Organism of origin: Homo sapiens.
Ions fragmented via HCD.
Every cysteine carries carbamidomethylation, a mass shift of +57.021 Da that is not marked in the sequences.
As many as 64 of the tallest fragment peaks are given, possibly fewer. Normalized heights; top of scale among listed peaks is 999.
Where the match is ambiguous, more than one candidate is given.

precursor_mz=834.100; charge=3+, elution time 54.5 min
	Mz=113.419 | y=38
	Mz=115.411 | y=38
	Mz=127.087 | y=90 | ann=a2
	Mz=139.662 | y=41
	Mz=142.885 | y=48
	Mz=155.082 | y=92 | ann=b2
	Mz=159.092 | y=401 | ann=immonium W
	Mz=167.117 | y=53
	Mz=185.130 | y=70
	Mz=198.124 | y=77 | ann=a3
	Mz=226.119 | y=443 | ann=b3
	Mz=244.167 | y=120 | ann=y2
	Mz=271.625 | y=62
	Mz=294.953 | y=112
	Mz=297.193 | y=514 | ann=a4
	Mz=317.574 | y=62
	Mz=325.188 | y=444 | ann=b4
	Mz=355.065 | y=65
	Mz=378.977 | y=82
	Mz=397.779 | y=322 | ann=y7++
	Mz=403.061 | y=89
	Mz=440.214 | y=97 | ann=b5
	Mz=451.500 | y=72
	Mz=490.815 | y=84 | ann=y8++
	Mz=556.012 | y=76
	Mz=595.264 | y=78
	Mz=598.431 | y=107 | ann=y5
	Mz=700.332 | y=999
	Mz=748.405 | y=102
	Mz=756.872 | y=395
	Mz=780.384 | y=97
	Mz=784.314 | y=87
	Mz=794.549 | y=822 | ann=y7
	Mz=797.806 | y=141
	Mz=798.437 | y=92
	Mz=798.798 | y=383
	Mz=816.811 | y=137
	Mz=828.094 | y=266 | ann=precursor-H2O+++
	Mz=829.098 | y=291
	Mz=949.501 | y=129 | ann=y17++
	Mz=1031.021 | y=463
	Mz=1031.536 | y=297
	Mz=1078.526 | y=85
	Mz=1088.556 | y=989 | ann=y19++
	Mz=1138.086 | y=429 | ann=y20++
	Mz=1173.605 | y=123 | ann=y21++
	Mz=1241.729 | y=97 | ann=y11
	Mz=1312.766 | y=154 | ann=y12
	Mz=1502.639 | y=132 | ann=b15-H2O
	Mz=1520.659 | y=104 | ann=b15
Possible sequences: {"GPAVDYENQDVASSSWPVILKPK": 0.99}
Modified residues: none
Formula: C113H174N28O36
Intensity explained: 57%
Bonds covered: 11 of 22
Protein match: Signal-transducing adaptor protein 2 (STAP2, Q9UGK3)
Position in protein: 317-339
Species: Homo sapiens